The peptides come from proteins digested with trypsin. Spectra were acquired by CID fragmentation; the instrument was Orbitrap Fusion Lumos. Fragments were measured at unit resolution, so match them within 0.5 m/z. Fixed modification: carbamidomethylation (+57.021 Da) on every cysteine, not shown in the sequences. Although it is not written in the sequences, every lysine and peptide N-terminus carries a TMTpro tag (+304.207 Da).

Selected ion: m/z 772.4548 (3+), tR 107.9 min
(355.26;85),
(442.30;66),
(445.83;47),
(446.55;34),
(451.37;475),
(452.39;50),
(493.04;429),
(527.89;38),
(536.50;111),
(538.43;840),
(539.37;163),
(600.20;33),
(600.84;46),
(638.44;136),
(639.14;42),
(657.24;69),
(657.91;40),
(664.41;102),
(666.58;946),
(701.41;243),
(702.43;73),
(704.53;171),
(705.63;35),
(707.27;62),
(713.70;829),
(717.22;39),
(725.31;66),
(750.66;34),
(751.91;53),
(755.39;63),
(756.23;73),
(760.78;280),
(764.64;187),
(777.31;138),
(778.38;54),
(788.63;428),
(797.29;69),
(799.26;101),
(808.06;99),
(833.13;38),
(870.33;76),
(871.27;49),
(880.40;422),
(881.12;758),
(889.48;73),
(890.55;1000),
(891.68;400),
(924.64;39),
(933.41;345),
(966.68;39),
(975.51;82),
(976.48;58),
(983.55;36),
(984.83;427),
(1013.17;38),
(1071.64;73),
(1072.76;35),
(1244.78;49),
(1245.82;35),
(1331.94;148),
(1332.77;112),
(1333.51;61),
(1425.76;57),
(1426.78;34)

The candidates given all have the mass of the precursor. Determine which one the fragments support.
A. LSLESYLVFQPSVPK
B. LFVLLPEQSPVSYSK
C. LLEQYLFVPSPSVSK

The peptide is LFVLLPEQSPVSYSK (B). The matched b and y ions number 1 for A, 16 for B and 4 for C.

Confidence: confident
Fragment assignments:
mz,ion
451.37,y1
452.39,y1 13C
493.04,y6++
536.50,y7++
538.43,y2
539.37,y2 13C
664.41,b3
666.58,b9++
701.41,y3
702.43,y3 13C
704.53,y10-H2O++
713.70,y10++
764.64,b11++
788.63,y4
799.26,b12-H2O++
808.06,b12++
889.48,b13++
890.55,b5
891.68,b5 13C
933.41,b14++
966.68,y6-H2O
984.83,y6
1071.64,y7
1072.76,y7 13C
1244.78,b8
1245.82,b8 13C
1331.94,b9
1332.77,b9 13C
1425.76,y10
1426.78,y10 13C